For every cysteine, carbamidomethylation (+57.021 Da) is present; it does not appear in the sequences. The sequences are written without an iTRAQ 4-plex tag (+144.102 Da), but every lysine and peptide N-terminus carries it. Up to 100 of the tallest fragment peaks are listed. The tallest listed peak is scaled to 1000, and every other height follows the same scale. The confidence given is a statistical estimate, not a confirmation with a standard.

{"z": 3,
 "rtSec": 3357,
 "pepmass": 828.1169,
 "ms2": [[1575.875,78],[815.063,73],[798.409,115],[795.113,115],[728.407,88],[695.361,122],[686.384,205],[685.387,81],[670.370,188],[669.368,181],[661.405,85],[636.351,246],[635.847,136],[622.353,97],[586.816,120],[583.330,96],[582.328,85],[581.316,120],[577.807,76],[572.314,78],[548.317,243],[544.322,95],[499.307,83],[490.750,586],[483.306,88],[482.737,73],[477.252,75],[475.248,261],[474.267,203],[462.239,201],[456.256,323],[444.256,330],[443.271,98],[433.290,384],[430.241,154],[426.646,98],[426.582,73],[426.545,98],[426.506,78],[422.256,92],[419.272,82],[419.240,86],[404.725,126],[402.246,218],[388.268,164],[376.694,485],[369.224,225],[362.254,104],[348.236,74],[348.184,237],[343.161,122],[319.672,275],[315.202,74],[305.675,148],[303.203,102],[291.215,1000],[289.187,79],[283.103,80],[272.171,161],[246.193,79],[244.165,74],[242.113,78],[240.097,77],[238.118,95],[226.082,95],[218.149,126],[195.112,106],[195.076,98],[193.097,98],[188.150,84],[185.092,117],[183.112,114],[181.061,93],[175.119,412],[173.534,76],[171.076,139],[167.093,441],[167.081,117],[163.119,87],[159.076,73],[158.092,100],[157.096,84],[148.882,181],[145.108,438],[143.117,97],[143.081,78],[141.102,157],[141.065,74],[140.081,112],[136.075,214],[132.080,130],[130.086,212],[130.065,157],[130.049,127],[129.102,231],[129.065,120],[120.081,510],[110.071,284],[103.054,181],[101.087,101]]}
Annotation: y1+ +R (175.119); y2+ +P (272.171); y3+ +P (369.224); y4+ +S (456.256); y6+ +NV (669.368); y7+ +E (798.409); b3+ +DTL (474.267); b11++ (635.847); b12++ +V (685.387); y1-NH3+ (158.092); cleaved tag (145.108)
Proposed peptide: DTLTSRPAQGVVTTLENVSPPR [very likely]
PTMs: only the fixed ones
Molecular formula: C103[13C]3H180N31[15N]O36
Error: -0.8 ppm
Backbone bonds with an ion: 9 of 21
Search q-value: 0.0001
Taxon: Homo sapiens
Neutral mass: 2481.329 Da

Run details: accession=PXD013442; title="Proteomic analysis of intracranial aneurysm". The sample was obtained from Homo sapiens. Recorded for this sample: material: brain vessel tissue; groups in itraq mix: control and three intracranial aneurysm subgroups (pooled). Enzymatic digestion was performed using trypsin. The fragmentation method was HCD, and the measurements were made on LTQ Orbitrap.